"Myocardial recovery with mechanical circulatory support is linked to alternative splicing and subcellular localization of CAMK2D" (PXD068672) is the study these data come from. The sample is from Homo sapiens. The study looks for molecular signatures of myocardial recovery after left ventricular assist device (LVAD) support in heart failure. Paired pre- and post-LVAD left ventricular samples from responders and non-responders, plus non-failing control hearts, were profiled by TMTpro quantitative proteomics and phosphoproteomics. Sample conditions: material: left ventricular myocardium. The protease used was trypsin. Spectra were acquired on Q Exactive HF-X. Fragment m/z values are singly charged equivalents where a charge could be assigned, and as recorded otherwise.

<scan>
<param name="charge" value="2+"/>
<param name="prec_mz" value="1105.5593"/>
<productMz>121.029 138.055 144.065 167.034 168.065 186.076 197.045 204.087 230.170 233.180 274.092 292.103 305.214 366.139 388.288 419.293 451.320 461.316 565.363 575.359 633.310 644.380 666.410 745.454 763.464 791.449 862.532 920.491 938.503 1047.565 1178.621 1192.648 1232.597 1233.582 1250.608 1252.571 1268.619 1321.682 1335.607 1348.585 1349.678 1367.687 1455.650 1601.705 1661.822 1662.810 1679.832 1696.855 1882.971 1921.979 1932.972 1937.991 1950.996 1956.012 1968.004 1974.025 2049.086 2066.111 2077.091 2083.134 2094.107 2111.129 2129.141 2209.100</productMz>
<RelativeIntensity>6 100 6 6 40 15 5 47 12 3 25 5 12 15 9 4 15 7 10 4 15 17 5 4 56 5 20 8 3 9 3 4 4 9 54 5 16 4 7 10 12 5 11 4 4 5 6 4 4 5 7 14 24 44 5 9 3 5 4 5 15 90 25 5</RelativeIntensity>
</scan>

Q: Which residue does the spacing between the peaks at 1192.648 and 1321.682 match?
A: The separation is 129.034, consistent with glutamate (E) at residue mass 129.043.

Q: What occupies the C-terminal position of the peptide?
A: It is lysine (K).

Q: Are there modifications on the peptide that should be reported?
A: Reportable modification: yes; a TMTpro tag on the N-terminus, phosphorylation on S3 and a TMTpro tag on K13.

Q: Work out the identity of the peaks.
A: {"305.21": "whole tag", "451.32": "y1", "461.32": "b1", "565.36": "y2", "575.36": "b2", "644.38": "b3-98", "666.41": "y3", "745.45": "y4-18", "763.46": "y4", "791.45": "b4-98", "862.53": "y5", "920.49": "b5-98", "1192.65": "y8", "1250.61": "b8-98", "1321.68": "y9", "1348.59": "b8", "1349.68": "b9-98", "1661.82": "b12-98"}

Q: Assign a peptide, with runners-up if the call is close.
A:
1. [+304.2071]-RNS[+79.9663]FESQDVPTNK[+304.2071]: probable, 95%

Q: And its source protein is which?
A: Cardiomyopathy-associated protein 5 (CMYA5, Q8N3K9), residues 153 to 165.

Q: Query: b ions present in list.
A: b1, b2 and b8.

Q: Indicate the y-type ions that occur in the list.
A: y1, y2, y3, y4, y5, y8 and y9.

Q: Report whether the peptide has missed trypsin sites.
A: 1 found, after R1.